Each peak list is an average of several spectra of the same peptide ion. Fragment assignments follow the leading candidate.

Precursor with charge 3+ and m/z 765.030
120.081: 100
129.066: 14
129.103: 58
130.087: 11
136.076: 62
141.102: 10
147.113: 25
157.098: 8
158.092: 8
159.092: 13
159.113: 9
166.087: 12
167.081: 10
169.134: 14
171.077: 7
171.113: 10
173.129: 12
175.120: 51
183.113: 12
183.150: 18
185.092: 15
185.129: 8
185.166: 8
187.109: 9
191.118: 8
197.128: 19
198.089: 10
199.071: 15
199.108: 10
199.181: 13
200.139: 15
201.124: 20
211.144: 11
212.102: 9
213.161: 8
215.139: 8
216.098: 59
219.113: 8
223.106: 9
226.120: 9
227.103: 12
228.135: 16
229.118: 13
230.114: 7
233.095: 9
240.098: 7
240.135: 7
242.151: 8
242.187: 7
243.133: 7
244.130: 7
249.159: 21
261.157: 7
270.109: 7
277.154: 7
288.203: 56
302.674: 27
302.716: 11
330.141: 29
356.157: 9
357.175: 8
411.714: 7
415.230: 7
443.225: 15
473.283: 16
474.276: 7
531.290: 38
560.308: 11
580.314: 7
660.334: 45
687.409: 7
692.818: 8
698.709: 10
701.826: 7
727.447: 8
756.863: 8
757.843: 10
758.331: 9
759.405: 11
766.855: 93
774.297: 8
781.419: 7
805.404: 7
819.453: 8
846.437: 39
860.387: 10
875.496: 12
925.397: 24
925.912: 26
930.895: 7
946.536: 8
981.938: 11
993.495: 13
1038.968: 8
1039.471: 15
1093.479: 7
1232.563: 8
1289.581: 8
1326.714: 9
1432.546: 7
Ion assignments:
- 120.081: imm. F
- 158.092: y1-NH3
- 175.120: y1
- 198.089: b2-H2O
- 199.071: b2-NH3
- 216.098: b2
- 229.118: y4-NH3^2+
- 288.203: y2
- 330.141: b3
- 357.175: int(GGEI)
- 415.230: a4
- 443.225: b4
- 474.276: y4
- 531.290: y5
- 660.334: y6
- 758.331: b7-H2O
- 759.405: y7
- 846.437: y8
- 993.495: y9
Shortlist:
1. TNNLM[Oxidation]ADPNGS[Propionyl]LFSVEGGEIR | 99%
Mods: oxidation on M5 and propionylation on S11
Calculated monoisotopic mass: 2292.0692 Da
Intensity explained: 34%
Stretches of unproven order: T1-N2, M5-L12, G18-E19

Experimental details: Biological source: Escherichia coli. Fragmentation technique: HCD.